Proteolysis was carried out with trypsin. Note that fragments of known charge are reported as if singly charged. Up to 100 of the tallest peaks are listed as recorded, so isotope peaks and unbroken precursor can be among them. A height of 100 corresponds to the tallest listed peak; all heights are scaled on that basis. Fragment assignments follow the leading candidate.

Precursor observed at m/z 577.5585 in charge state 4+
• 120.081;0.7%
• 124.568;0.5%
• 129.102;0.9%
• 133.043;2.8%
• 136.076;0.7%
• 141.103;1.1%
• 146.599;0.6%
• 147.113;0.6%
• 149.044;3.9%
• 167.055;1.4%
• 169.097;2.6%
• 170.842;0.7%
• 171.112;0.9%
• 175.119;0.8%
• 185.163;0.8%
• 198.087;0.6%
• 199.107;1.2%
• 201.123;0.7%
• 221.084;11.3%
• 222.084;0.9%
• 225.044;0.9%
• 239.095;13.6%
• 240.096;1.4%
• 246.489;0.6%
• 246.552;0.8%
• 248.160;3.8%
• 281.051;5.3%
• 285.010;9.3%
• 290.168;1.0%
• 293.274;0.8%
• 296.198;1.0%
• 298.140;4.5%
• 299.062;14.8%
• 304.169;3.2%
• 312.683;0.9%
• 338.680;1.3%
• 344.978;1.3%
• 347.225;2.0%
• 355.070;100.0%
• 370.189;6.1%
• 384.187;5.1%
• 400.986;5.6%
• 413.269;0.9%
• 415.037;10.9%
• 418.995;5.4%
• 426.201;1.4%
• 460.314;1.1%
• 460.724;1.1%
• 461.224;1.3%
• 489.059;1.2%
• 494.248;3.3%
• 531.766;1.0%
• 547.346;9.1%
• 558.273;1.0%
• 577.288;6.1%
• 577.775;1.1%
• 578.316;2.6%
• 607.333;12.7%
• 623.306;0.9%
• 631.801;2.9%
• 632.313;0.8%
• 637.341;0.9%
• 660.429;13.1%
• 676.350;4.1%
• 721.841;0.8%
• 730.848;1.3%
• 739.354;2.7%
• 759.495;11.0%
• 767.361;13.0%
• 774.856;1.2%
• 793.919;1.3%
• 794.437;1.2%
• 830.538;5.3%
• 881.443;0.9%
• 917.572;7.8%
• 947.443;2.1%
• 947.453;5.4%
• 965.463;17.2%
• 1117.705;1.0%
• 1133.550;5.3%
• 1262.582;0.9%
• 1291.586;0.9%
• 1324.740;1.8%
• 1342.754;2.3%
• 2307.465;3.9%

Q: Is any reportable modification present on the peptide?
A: Yes, the peptide bears carbamidomethylation on C6.

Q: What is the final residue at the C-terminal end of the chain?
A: Residue: lysine (K).

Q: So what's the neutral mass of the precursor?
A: Take the m/z, subtract 1.00728, multiply what remains by 4, and you get 2306.205 Da.

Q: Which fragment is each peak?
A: 147.113 [y1] | 248.160 [y2] | 347.225 [y3] | 460.314 [y4] | 547.346 [y5] | 660.429 [y6] | 759.495 [y7] | 830.538 [y8] | 917.572 [y9] | 1342.754 [y13] | 494.248 [b4] | 607.333 [b5] | 304.169 [b5 2+] | 767.361 [b6] | 384.187 [b6 2+] | 965.463 [b8] | 531.766 [b9 2+] | 1133.550 [b10] | 1262.582 [b11] | 631.801 [b11 2+] | 739.354 [b13 2+] | 774.856 [b14 2+] | 129.102 [y1-H2O] | 1324.740 [y13-H2O] | 947.453 [b8-H2O] | 558.273 [b10-H2O 2+] | 298.140 [internal PAE] | 426.201 [internal PAEQ] | 133.043 [Imm-C(cam)]

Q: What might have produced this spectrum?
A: RHAELC[+57.0215]PTPAEQSAVLSLVTK
Match confidence: 99%

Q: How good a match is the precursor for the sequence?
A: Error -0.2 ppm vs. calculated m/z 577.5586.

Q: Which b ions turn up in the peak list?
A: b4, b5, b6, b8, b9, b10, b11, b13 and b14.